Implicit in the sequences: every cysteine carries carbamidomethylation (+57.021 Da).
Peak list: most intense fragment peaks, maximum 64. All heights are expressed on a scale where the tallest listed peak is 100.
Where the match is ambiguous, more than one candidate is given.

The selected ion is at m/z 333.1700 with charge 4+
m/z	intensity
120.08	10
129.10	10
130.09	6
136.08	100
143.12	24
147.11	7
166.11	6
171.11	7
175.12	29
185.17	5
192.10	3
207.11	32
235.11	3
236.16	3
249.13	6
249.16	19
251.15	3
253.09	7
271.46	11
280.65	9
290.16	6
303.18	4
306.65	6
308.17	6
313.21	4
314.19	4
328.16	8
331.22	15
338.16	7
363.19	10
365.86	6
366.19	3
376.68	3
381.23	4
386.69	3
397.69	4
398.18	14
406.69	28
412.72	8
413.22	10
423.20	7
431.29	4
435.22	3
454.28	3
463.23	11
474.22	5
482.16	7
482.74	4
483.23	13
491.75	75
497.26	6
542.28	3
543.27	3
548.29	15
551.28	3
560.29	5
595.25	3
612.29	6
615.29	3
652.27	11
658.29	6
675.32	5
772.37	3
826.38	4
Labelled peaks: 136.08 -> imm Y, 491.75 -> y8++, 207.11 -> a2, 175.12 -> y1, 406.69 -> y6++, 143.12 -> internal-LG-CO, 331.22 -> y2, 548.29 -> y9++, 398.18 -> y6-NH3++, 483.23 -> y8-NH3++, 463.23 -> y7++, 271.46 -> y6+++, 280.65 -> y4++, 328.16 -> y8+++, 253.09 -> internal-HD, 482.16 -> internal-HDND, 338.16 -> y5++, 171.11 -> internal-LG, 423.20 -> internal-GLHD, 658.29 -> y5-NH3, 308.17 -> internal-GLH, 166.11 -> y2++, 365.86 -> y9+++, 675.32 -> y5, 560.29 -> y4, 397.69 -> y6-H2O++, 314.19 -> y2-NH3, 482.74 -> y8-H2O++, 313.21 -> y2-H2O, 251.15 -> internal-LH, 543.27 -> y4-NH3, 235.11 -> b2, 542.28 -> y4-H2O
Top hit: AYLGLHDNDRR (prob. 0.99)
Formula: C56H88N20O18
Calculated mass: 1328.6585 Da
Precursor mass error: -5.7 ppm
Measured neutral mass: 1328.651 Da
Order not fixed by the main ion series: A1-Y2, N8-D9

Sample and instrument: The sample was sourced from Homo sapiens. Recorded for this sample: run type: fraction series; strain: HEK293; material: cells; dose: 250 µg peptide; fraction: 06. Ions fragmented via HCD.